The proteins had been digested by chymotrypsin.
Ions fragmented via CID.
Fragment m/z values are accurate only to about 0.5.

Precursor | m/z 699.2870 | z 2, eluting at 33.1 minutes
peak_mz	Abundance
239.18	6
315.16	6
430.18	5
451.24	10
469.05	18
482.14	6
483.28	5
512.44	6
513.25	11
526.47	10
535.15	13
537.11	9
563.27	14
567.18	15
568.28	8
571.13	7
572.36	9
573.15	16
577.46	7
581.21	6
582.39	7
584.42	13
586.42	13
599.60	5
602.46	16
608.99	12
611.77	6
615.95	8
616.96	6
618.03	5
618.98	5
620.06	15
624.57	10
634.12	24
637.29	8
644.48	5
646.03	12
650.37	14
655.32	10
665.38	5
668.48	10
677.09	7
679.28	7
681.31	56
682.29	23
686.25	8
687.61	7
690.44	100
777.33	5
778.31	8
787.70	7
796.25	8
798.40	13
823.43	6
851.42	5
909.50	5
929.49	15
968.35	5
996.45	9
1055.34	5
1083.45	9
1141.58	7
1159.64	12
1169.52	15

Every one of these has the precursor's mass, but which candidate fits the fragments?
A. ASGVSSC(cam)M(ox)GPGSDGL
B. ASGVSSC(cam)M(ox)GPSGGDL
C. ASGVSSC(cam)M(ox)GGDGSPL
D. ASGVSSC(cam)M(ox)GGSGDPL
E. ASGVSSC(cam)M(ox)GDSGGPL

ASGVSSC(cam)M(ox)GDSGGPL, choice E. b and y ion matches: 6 for A, 6 for B, 7 for C, 7 for D and 10 for E.

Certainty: 0.99
Fragment matches: 315.16 b4 | 430.18 y5 | 602.46 y7 | 690.44 prec-H2O++ | 778.31 b8-H2O | 796.25 b8 | 909.50 y9 | 968.35 b10 | 996.45 y10 | 1055.34 b11 | 1083.45 y11 | 1169.52 b13